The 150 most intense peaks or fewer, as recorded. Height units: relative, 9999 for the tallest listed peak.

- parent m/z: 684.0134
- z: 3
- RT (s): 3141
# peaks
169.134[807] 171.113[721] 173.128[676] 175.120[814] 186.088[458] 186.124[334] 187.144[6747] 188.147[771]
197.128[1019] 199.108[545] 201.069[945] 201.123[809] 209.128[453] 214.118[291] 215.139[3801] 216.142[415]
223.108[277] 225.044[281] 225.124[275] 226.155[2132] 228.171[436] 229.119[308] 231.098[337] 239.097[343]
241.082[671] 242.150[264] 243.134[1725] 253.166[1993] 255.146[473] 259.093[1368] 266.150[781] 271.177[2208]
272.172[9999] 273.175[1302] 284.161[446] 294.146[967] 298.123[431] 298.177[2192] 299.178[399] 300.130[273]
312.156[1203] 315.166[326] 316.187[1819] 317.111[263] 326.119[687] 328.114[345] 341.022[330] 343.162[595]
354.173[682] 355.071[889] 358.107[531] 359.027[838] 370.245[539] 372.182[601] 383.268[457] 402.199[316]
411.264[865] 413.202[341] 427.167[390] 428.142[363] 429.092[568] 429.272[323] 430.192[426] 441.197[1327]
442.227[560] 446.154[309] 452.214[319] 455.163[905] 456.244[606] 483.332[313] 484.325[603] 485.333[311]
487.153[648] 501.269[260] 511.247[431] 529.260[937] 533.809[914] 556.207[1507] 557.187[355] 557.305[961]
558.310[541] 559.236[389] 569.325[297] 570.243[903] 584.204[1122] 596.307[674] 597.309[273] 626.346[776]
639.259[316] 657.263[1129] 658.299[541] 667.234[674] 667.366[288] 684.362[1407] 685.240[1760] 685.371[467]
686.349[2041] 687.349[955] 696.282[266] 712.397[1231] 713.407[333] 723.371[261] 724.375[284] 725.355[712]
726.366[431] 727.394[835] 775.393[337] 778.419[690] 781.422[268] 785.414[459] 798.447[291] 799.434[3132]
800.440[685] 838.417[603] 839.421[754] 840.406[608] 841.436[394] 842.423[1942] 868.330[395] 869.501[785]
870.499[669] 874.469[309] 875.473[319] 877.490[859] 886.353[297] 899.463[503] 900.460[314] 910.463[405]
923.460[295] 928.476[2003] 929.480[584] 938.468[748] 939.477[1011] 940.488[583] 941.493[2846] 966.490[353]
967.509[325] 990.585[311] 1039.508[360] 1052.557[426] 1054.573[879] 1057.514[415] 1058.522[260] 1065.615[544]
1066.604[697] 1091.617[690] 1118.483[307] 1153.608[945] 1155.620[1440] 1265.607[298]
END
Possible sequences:
  [Gln->pyro-Glu]-QLEK[GG]ELQGQNVEAVDPR (confident, 99%)
PTMs: cyclisation to pyroglutamate on the N-terminus and a diglycine remnant of ubiquitin on K4; Precursor error: +2.8 ppm; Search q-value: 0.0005; Protein: Ankyrin repeat domain-containing protein 13A (ANKRD13A, Q8IZ07); Protein positions: 24-40; Protein's organism: Homo sapiens; Observed mass: 2049.018 Da
Fragment ions:
* 175.120 = y1 +R
* 272.172 = y2 +P
* 557.305 = y5 +AVD
* 686.349 = y6 +E
* 785.414 = y7 +V
* 899.463 = y8 +N
* 225.124 = b2 +[Gln->pyro-Glu]-QL
* 354.173 = b3 +E
* 596.307 = b4 +K[GG]
* 725.355 = b5 +E
* 966.490 = b7 +LQ
* 1265.607 = b10 +GQN
* 938.468 = b16^2
* 255.146 = y2-NH3
* 197.128 = a2
* 300.130 = int(GQN)
* 312.156 = int(VDP)
* 343.162 = int(NVE)
* 273.175 = y2 M+1
* 558.310 = y5 M+1
* 597.309 = b4 M+1
* 687.349 = y6 M+1
* 900.460 = y8 M+1

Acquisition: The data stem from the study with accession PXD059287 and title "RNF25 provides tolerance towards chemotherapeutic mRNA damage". The material is from Homo sapiens. SILAC HAP1 lysates (RIPA, 500 mM NaCl, sonication) pooled 1:1:1, acetone precipitated, trypsin digested; diGly antibody or TiO2 enrichment, SCX fractionation, StageTips; nanoLC C18 55 cm, DDA top15 HCD on Orbitrap. enzyme=trypsin. Measured on Q Exactive Plus (HCD).